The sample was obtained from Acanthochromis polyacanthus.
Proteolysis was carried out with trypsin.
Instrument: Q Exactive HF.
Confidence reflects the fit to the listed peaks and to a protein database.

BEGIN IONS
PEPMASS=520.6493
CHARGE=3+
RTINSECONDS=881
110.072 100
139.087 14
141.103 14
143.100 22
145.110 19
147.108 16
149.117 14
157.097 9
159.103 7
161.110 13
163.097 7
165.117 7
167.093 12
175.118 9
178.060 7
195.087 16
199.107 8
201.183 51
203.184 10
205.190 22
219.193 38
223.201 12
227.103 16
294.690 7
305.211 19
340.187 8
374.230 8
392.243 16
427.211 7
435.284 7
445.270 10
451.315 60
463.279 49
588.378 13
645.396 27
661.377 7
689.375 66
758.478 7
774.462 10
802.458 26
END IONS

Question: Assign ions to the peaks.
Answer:
451.315: y1 +K(itraq8)
588.378: y2 +H
294.690: y2(2+)
645.396: y3 +G
758.478: y4 +I
392.243: b1 +(itraq8)-S
463.279: b2 +A
689.375: b4 +PE
802.458: b5 +I
445.270: b2-H2O
435.284: a2
661.377: a4
774.462: a5
167.093: GH-CO internal
195.087: GH internal
199.107: PE-CO internal
227.103: PE internal
340.187: PEI internal
110.072: imm H
305.211: intact tag

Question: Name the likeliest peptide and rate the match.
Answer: {"(itraq8)-SAPEIIGHK(itraq8)": "very high"}

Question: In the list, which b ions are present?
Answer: b1, b2, b4 and b5.

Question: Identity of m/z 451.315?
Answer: For m/z 451.315, the assignment is y1: the last residue (K), charge 1+.

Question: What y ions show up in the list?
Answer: y1, y2, y3 and y4.

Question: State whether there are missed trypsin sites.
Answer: No.